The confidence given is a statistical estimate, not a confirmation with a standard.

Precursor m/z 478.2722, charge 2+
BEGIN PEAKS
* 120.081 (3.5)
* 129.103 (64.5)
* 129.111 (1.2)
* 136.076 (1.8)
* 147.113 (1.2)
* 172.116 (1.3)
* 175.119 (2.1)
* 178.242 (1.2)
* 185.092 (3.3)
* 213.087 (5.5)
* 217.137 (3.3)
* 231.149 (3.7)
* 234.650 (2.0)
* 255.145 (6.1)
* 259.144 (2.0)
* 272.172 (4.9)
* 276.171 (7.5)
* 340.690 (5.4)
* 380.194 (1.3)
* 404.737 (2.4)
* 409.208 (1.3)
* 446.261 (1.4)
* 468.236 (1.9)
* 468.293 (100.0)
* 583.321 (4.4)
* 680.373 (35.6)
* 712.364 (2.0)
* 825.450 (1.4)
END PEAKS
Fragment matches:
mz,ion
175.119,y1+
272.172,y2+
468.293,y4+
234.650,y4++
583.321,y5+
680.373,y6+
340.690,y6++
404.737,y7++
276.171,b2+
255.145,y2-NH3+
259.144,b2-NH3+
185.092,int PD-CO
213.087,int PD
409.208,int PDPV
120.081,imm F
First choice: FKPDPVPR (high, 99%)
PTMs: none
Theoretical neutral mass: 954.5287 Da
Precursor error: +1.2 ppm
Cleavages seen: 6 of 7
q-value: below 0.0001
Residues whose order the peaks leave open: P5-V6

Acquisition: The sample material stems from Moorella thermoacetica ATCC 39073. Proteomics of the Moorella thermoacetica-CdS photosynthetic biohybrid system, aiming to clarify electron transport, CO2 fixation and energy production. The sample: strain: ATCC 39073. Proteolysis was carried out with trypsin. The instrument was Orbitrap Fusion Lumos, and the fragmentation method was HCD.